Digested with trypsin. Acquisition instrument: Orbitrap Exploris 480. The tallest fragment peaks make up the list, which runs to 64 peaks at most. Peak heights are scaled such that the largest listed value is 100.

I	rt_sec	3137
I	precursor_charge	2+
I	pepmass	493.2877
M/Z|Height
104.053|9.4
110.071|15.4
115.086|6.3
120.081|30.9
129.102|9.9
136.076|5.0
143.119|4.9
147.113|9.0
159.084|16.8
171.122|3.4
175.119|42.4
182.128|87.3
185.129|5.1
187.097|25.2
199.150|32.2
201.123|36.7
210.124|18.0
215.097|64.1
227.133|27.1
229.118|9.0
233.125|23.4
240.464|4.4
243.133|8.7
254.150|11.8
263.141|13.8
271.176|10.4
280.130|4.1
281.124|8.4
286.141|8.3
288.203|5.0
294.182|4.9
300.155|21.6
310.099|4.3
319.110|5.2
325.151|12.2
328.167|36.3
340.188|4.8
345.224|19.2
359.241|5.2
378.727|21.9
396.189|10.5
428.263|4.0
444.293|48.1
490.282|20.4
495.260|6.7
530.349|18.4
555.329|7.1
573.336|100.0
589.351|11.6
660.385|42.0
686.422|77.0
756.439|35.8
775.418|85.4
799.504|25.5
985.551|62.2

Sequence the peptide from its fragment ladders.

The precursor m/z of 493.2877 at charge 2+ translates to a neutral mass of 984.561 Da.

y series, C-terminal residue first, counted from water plus a proton (19.018):
y1 175.119: +156.101 = R
y2 288.203: +113.084 = L/I
y3 345.224: +57.021 = G
y4 444.293: +99.069 = V
y5 573.336: +129.043 = E
y6 686.422: +113.086 = L/I
y7 799.504: +113.082 = L/I
Last y ion to whole peptide (MH+): 186.06 = a gap, perhaps W, or A + D, or E + G

Result: {186.06}LLEVGLR, incomplete where a mass is shown. Any L could be I.

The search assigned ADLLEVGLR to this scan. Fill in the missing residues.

186.06 Da is AD, whose residues add up to 186.064.
Peptide mass: 984.560 Da (calculated).

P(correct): 99%
Peaks accounted for: 175.119 is y1 +R; 288.203 is y2 +L; 345.224 is y3 +G; 444.293 is y4 +V; 573.336 is y5 +E; 686.422 is y6 +L; 799.504 is y7 +L; 300.155 is b3 +ADL; 271.176 is y2-17; 555.329 is y5-18; 286.141 is EVG internal